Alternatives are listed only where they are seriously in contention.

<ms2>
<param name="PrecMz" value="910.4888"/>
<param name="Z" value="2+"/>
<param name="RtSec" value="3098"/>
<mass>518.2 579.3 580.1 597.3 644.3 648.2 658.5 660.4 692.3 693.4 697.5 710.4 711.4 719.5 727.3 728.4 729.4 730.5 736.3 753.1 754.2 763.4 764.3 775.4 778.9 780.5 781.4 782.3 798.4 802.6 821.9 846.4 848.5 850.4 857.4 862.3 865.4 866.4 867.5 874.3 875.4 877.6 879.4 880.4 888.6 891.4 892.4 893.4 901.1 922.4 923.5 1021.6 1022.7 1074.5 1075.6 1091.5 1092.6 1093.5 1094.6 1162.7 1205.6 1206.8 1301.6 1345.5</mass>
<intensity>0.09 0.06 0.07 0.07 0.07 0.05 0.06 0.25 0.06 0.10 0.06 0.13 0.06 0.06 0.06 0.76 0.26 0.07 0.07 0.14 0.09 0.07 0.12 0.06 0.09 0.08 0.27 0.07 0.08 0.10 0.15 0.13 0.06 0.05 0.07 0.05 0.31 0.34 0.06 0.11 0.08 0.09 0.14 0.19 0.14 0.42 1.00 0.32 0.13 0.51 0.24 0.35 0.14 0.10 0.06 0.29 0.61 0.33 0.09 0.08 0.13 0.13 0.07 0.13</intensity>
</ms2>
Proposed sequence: TNVNGGAIAVGHPLGASGAR with an M+1 precursor
Certainty: highly likely, 90%
Modifications: none
Molecular formula: C76H127N27O25
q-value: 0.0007
Source protein: Beta-ketothiolase (bktB, Q1D003)
Position in protein: 343-362
Species: Myxococcus xanthus
Measured neutral mass: 1818.963 Da (M+1 peak)
Marked peaks: 728.4 = y8; 1092.6 = y12; 922.4 = y10; 1021.6 = y11; 1093.5 = y12 isotope; 865.4 = y9; 1091.5 = b12; 781.4 = b9-NH3; 729.4 = y8 isotope; 923.5 = y10 isotope; 880.4 = b10-NH3; 879.4 = b10-H2O; 1022.7 = y11 isotope; 753.1 = y17^2; 710.4 = b8-NH3 or y8-H2O; 1205.6 = y13; 901.1 = parent-H2O^2; 802.6 = y18^2; 1074.5 = b12-NH3; 518.2 = y6; 798.4 = b9; 780.5 = b9-H2O; 782.3 = b9-NH3 isotope; 597.3 = b7-NH3; 1301.6 = b14; 848.5 = y9-NH3; 727.3 = b8

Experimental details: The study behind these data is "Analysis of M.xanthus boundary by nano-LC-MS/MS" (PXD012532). Sample organism: Myxococcus xanthus DK 1622. Sample details: strain: DK1622; material: colony cells from interaction zone; medium: CTT agar (1.5%); pairing: wild type with wild type (non-boundary); genotype: wild type. The digestion used trypsin. Instrument = LTQ Orbitrap Velos; fragmentation = CID. Fragment tolerance: 0.5 m/z.